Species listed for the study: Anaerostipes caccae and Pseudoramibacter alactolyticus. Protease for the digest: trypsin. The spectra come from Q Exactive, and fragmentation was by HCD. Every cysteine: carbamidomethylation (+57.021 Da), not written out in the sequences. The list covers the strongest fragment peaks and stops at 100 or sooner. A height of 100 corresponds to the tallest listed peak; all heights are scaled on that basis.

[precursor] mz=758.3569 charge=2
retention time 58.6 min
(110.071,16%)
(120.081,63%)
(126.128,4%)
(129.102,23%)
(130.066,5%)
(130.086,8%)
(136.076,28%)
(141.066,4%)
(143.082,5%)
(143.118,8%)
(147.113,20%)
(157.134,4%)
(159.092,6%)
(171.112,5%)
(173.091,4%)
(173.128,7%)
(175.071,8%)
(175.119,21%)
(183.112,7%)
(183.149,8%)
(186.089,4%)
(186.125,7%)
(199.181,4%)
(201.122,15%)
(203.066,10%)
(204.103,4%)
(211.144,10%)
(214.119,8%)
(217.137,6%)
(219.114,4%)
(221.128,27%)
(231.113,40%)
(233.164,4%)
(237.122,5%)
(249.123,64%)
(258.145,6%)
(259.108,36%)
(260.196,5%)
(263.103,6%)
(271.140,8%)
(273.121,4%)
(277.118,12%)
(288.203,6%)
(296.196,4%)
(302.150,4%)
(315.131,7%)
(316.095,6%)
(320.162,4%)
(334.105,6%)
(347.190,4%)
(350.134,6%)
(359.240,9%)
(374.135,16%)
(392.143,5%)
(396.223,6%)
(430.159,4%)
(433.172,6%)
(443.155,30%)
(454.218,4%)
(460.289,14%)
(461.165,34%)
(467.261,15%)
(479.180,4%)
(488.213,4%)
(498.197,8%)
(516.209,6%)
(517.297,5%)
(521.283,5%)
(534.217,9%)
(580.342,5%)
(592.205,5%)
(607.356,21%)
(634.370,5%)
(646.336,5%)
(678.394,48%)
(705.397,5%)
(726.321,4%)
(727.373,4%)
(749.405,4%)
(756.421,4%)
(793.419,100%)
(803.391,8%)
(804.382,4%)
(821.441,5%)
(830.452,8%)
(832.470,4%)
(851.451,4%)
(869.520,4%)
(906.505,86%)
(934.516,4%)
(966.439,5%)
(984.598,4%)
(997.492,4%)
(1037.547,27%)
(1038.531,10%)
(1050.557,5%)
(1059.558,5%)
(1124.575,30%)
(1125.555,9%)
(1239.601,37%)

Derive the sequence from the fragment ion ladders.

Precursor neutral mass is 1514.699 Da (m/z 758.3569, charge state 2+).

From a start of water plus a proton (19.018), the y ions read from the C-terminal end:
y1 175.119: +156.101 = R
y2 288.203: +113.084 = L/I
y3 359.240: +71.037 = A
y4 460.289: +101.049 = T
y5 607.356: +147.067 = F
y6 678.394: +71.038 = A
y7 793.419: +115.025 = D
y8 906.505: +113.086 = L/I
y9 1037.547: +131.042 = M
y10 1124.575: +87.028 = S
y11 1239.601: +115.026 = D
Going from the last y ion to the whole peptide (MH+): 276.11 = possibly E + F

b ladder as read from the N-terminus, with a proton (1.007) as the base:
b2 277.118: +276.111 = possibly E + F
b3 392.143: +115.025 = D
b4 479.180: +87.037 = S

Combined: [276.111]DSMLDAFTALR. These steps give only the mass of each gap. L = Leu or Ile.

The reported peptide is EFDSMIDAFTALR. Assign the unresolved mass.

The gap of 276.111 is EF, calculated 276.111.
Calculated mass 1514.708 Da; observed 1514.699 Da.

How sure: 90%
Fragment assignments: y7 793.419, y8 906.505, a2 249.123, imm F 120.081, y6 678.394, y11 1239.601, b2-H2O 259.108, b4-H2O 461.165, y10 1124.575, y9 1037.547, y5 607.356, y1 175.119, b3-H2O 374.135, y4 460.289, b2 277.118, int(DS) 203.066, y3 359.240, int(DS-CO) 175.071, int(DSM-H2O) 316.095, int(FD) 263.103, int(FDS) 350.134, y2 288.203, int(DSM) 334.105, b3 392.143, b5-H2O 592.205, b4 479.180, int(AF) 219.114, int(AFT-H2O) 302.150, int(AFT) 320.162, int(TA) 173.091